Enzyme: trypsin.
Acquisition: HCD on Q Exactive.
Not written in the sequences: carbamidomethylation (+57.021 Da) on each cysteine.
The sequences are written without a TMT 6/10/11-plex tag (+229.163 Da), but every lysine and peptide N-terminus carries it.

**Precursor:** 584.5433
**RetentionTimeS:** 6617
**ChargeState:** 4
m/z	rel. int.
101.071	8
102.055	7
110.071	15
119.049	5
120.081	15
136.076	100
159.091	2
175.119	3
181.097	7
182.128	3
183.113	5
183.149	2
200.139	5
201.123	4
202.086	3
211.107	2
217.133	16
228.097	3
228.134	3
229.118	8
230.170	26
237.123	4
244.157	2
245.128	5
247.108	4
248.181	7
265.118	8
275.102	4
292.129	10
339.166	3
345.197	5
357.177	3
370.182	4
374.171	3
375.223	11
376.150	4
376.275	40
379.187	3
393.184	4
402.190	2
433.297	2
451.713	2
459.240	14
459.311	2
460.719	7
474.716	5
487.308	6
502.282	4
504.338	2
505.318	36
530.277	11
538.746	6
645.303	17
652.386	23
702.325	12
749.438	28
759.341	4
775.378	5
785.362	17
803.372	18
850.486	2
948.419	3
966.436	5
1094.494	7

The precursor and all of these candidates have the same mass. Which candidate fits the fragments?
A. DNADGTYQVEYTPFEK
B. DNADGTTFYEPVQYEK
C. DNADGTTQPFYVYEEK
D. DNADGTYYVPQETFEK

Final answer: A, DNADGTYQVEYTPFEK.

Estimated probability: 0.99
Peaks accounted for: imm(Q) = 101.071, imm(E) = 102.055, imm(F) = 120.081, imm(Y) = 136.076, int(QV-28) = 200.139, int(VE-28) = 201.123, int(VE-18) = 211.107, int(PF-28) = 217.133, int(QV) = 228.134, int(VE) = 229.118, intact tag = 230.170, int(TY-28) = 237.123, y2-18^2+ = 244.157, int(PF) = 245.128, int(TY-18) = 247.108, int(TY) = 265.118, int(YQ) = 292.129, int(QVE-18) = 339.166, b1 = 345.197, int(QVE) = 357.177, int(PFE) = 374.171, y4^2+ = 375.223, y1 = 376.275, b2 = 459.240, y2-18 = 487.308, a3 = 502.282, y2 = 505.318, b3 = 530.277, b4 = 645.303, y3 = 652.386, b5 = 702.325, y4 = 749.438, a6 = 775.378, b6-18 = 785.362, b6 = 803.372, y5 = 850.486, b7-18 = 948.419, b7 = 966.436, b8 = 1094.494